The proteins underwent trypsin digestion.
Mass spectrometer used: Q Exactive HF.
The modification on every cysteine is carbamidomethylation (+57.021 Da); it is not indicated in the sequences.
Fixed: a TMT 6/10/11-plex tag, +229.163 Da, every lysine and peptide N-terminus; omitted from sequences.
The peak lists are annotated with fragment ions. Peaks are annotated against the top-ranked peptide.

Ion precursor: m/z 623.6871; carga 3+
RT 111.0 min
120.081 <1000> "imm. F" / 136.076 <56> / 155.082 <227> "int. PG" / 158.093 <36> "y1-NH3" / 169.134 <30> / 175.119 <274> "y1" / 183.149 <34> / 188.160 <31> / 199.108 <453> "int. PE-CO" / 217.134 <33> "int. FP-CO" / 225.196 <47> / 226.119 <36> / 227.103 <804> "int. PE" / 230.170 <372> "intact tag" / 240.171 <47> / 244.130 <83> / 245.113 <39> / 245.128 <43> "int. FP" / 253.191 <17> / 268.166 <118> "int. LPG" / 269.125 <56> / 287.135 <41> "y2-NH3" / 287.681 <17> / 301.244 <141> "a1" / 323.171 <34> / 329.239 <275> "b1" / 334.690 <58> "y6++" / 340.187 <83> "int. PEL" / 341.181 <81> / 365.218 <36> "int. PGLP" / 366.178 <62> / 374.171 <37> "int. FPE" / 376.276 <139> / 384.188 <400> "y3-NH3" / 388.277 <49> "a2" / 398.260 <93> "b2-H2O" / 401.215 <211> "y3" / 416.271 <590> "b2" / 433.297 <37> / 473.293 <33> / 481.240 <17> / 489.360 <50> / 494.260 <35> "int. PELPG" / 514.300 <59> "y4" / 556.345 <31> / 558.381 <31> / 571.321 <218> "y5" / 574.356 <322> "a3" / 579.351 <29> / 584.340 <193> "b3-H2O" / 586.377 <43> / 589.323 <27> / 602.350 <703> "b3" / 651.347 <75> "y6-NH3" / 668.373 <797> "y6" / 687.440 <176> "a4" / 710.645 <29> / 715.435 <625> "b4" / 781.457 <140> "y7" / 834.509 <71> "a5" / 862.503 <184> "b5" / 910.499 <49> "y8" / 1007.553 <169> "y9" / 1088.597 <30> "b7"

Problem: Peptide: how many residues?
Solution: It has 14 residues.

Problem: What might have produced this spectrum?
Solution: VSWLFPELPGLPER - very strong

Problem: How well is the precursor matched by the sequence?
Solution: m/z calculated: 623.6872. Resulting error: -0.2 ppm.

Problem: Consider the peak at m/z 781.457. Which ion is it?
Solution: m/z 781.457, ion y7, the last 7 residues (LPGLPER), charge 1+.

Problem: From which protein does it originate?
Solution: Putative hydroxypyruvate isomerase (Hyi, Q8R1F5), residues 10 to 23.

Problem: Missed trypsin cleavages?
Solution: No missed cleavages.